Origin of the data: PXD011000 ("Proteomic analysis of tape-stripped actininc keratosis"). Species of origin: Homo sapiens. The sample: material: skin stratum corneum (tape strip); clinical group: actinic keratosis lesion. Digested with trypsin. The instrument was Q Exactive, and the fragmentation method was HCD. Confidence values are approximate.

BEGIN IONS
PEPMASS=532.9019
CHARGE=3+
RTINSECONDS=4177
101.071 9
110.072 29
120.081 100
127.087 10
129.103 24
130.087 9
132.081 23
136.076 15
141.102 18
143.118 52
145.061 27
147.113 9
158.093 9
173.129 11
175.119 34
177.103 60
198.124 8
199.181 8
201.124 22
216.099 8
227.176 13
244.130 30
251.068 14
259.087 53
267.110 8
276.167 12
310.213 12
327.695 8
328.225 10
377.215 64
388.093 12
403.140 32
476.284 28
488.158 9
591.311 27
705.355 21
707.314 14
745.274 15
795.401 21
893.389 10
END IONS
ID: (+57.02)-FEHC(+57.02)NFNDVTTR [tentative, 55%] / FEH(+57.02)C(+57.02)NFNDVTTR [speculative, 15%]
Ion assignments for the leading candidate: 120.081 imm(F), 377.215 y3, 177.103 a1, 175.119 y1, 110.072 imm(H), 476.284 y4, 591.311 y5, 201.124 int. VT, 705.355 y6, 745.274 b5, 276.167 y2, 173.129 int. VT-CO, 158.093 y1-NH3, 267.110 int. EH